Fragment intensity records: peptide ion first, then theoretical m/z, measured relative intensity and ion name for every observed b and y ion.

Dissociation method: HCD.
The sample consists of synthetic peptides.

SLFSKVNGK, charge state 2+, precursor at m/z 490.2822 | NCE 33
147.113 / 35 = y1 | 201.123 / 44 = b2
204.134 / 8 = y2 | 316.690 / 4 = y6++
318.177 / 25 = y3 | 348.192 / 4 = b3
390.224 / 43 = y7++ | 417.246 / 28 = y4
446.766 / 11 = y8++ | 545.341 / 16 = y5
632.373 / 64 = y6 | 662.387 / 4 = b6
779.441 / 100 = y7

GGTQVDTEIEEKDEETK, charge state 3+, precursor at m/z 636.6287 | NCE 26
115.050 / 1 = b2 | 147.113 / 4 = y1
216.098 / 7 = b3 | 248.160 / 14 = y2
344.156 / 5 = b4 | 377.203 / 1 = y3
439.709 / 3 = y7++ | 443.225 / 4 = b5
504.230 / 2 = y8++ | 506.246 / 3 = y4
560.772 / 9 = y9++ | 621.273 / 4 = y5
625.293 / 45 = y10++ | 675.817 / 16 = y11++
733.331 / 74 = y12++ | 749.368 / 3 = y6
782.865 / 100 = y13++ | 788.342 / 2 = b8
846.894 / 25 = y14++ | 878.410 / 4 = y7
897.418 / 3 = y15++ | 1007.453 / 6 = y8
1120.537 / 3 = y9

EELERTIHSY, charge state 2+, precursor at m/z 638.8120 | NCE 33
182.081 / 46 = y1 | 259.092 / 15 = b2
269.113 / 32 = y2 | 372.177 / 2 = b3
406.172 / 27 = y3 | 504.759 / 51 = b8++
509.769 / 7 = y8++ | 519.256 / 3 = y4
548.275 / 39 = b9++ | 620.304 / 2 = y5
657.320 / 8 = b5 | 758.368 / 26 = b6
776.405 / 8 = y6 | 871.452 / 100 = b7
905.448 / 11 = y7 | 1008.511 / 25 = b8
1018.532 / 18 = y8 | 1147.574 / 3 = y9

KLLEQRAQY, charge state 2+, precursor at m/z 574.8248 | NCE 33
182.081 / 4 = y1 | 242.186 / 12 = b2
310.140 / 2 = y2 | 355.270 / 7 = b3
384.740 / 1 = b6++ | 420.259 / 2 = b7++
484.288 / 14 = b8++ | 537.278 / 6 = y4
665.337 / 29 = y5 | 768.473 / 2 = b6
794.379 / 39 = y6 | 839.510 / 4 = b7
907.463 / 100 = y7 | 967.568 / 2 = b8
1020.547 / 54 = y8

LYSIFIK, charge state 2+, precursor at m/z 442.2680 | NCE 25
147.113 / 4 = y1 | 260.197 / 5 = y2
277.155 / 15 = b2 | 364.187 / 2 = b3
385.726 / 1 = y6++ | 407.265 / 7 = y3
520.349 / 4 = y4 | 607.381 / 100 = y5
770.445 / 44 = y6

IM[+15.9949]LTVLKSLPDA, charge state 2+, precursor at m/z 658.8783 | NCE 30
205.082 / 4 = y2 | 261.127 / 88 = b2
302.135 / 100 = y3 | 374.211 / 18 = b3
415.219 / 5 = y4 | 451.773 / 2 = b8++
475.258 / 8 = b4 | 502.251 / 2 = y5
508.315 / 1 = b9++ | 556.841 / 3 = b10++
574.327 / 7 = b5 | 602.336 / 7 = y11++
630.346 / 12 = y6 | 687.411 / 4 = b6
743.430 / 23 = y7 | 815.506 / 1 = b7
842.498 / 15 = y8 | 902.538 / 9 = b8
943.546 / 21 = y9 | 1015.622 / 8 = b9
1056.630 / 25 = y10 | 1203.665 / 2 = y11